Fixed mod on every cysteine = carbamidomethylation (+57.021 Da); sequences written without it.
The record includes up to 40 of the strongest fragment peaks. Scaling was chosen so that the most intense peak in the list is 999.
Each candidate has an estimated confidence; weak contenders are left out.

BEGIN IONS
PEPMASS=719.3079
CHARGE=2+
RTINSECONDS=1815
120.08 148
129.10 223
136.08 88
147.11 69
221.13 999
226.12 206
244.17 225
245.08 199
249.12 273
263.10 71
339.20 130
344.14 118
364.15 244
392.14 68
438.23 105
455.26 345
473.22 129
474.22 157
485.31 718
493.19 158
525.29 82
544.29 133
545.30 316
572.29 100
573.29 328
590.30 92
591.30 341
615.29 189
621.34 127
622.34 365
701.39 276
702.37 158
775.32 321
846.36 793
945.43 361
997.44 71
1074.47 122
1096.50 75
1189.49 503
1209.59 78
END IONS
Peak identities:
147.11  y(1) +K
244.17  y(2) +P
455.26  y(4) +PN
615.29  y(5) +C
775.32  y(6) +C
846.36  y(7) +A
945.43  y(8) +V
473.22  y(8)++
1074.47  y(9) +E
1189.49  y(10) +N(+0.98)
249.12  b(2) +TF
364.15  b(3) +N(+0.98)
493.19  b(4) +E
129.10  y(1)-H2O
438.23  y(4)-NH3
221.13  a(2)
245.08  internal-N(+0.98)E
263.10  internal-FN(+0.98)
344.14  internal-N(+0.98)EV
392.14  internal-FN(+0.98)E
120.08  Imm-F
Candidate: TFN(+0.98)EVACCPNPK
Match probability: 0.99
Mods: deamidation on N3 | Chemical formula: C60H92N16O21S2 | Theoretical neutral mass: 1436.6064 Da | Precursor mass error: -3.6 ppm | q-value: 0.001 | Source protein: Uncharacterized protein LOC116305247 (LOC116305247, A0A6P8IUJ8) | Precursor neutral mass: 1436.601 Da

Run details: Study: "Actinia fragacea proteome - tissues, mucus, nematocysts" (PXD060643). Organism of origin: Actinia fragacea. The proteins underwent trypsin digestion. Data acquired on Q Exactive HF.